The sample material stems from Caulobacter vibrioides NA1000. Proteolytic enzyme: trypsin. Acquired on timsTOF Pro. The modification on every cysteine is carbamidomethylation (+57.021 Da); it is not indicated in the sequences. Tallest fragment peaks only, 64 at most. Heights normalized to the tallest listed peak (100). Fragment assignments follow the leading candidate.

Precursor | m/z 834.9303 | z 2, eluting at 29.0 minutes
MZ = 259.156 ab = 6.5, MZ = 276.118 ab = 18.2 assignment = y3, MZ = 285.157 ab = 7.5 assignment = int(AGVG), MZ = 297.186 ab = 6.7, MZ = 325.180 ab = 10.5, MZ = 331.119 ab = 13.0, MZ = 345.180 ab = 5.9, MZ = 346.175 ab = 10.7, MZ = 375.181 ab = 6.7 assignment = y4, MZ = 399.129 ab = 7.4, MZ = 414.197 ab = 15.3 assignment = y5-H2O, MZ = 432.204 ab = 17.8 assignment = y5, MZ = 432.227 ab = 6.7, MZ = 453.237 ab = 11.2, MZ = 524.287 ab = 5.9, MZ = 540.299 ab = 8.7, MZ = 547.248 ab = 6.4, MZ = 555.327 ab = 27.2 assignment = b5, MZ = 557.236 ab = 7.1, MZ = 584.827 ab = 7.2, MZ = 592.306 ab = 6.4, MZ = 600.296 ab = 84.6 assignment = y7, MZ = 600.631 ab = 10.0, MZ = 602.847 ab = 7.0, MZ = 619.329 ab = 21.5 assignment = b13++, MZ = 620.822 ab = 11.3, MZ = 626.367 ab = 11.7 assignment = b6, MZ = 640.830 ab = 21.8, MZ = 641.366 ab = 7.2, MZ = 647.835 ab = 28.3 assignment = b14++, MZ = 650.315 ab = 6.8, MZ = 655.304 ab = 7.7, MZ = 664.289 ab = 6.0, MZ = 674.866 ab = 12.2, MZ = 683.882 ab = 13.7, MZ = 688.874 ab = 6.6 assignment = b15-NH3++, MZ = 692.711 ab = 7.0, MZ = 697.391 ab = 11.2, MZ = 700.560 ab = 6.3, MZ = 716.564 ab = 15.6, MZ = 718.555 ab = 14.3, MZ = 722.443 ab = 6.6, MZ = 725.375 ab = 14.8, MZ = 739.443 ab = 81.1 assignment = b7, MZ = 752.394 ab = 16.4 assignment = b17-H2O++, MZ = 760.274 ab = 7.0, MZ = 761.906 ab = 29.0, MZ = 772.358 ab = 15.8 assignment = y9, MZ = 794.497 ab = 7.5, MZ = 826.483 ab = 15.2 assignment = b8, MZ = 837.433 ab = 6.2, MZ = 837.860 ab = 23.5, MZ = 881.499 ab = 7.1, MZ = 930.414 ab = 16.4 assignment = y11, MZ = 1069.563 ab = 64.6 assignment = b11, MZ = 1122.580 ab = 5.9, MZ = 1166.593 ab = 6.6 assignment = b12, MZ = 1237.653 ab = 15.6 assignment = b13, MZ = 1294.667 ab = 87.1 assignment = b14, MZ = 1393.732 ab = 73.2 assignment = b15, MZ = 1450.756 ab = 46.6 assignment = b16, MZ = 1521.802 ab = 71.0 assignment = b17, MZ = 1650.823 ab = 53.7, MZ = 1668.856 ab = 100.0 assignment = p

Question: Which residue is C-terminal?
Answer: E, that is, glutamate.

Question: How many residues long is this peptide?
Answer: The peptide has 18 residues.

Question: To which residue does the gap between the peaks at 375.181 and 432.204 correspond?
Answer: A difference of 57.023 is observed; it matches glycine (G), residue mass 57.021.

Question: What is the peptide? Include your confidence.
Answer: TSRPLAISAGDPAGVGAE, 99%